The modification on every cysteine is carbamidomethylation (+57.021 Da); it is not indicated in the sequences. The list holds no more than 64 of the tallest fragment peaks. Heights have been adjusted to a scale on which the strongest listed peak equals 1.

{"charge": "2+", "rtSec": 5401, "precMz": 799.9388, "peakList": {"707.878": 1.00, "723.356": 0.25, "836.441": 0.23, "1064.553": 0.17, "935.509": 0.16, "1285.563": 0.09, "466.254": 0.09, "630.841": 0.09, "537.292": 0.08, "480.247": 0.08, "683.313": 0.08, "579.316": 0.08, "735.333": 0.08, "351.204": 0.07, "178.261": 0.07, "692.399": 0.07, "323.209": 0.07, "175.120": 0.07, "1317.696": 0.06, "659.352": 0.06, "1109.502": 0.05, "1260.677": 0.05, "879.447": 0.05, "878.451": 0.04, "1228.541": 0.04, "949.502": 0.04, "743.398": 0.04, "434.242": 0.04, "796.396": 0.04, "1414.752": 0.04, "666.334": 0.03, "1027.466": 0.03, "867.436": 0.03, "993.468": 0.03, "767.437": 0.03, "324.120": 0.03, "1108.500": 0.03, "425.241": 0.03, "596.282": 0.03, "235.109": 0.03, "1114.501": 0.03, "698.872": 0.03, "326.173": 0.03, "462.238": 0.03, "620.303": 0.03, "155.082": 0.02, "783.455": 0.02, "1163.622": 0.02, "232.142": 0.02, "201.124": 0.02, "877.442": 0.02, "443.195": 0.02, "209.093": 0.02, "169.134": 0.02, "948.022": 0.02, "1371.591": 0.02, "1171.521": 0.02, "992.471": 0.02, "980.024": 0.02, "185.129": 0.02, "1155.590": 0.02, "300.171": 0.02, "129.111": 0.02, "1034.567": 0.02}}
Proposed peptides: {"LAPGPVEVIGEAPHGR": "firm"}
Chemical formula: C71H115N21O21 | Mass error: +3.4 ppm | Explained intensity: 67% | Bond coverage: 14 of 15 | From protein: Metallo-beta-lactamase family protein (RHE_CH01621, Q2K9R7) | Position in protein: 406-421 | Neutral mass: 1597.863 Da | Order taken from the database: P13-H14
Assignments: PG internal at 155.082, y1 at 175.120, b2 at 185.129, y2 at 232.142, PVE internal at 326.173, PGPV internal at 351.204, PVEV internal at 425.241, y4 at 466.254, PGPVE internal at 480.247, y5 at 537.292, PGPVEV internal at 579.316, y12^2 at 630.841, y13^2 at 659.352, y6 at 666.334, y14-H2O^2 at 698.872, y14^2 at 707.878, y7 at 723.356, y15^2 at 743.398, y8 at 836.441, y9 at 935.509, y10 at 1064.553, y11 at 1163.622, y12 at 1260.677, y13 at 1317.696, y14 at 1414.752

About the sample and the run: Derived from Rhizobium etli CFN 42. Sample details: strain: CFN42; material: bacteroids from root nodules; setting: symbiosis with Phaseolus vulgaris; time: 18 days post-inoculation. Enzyme: trypsin. Which instrument and fragmentation? LTQ and HCD.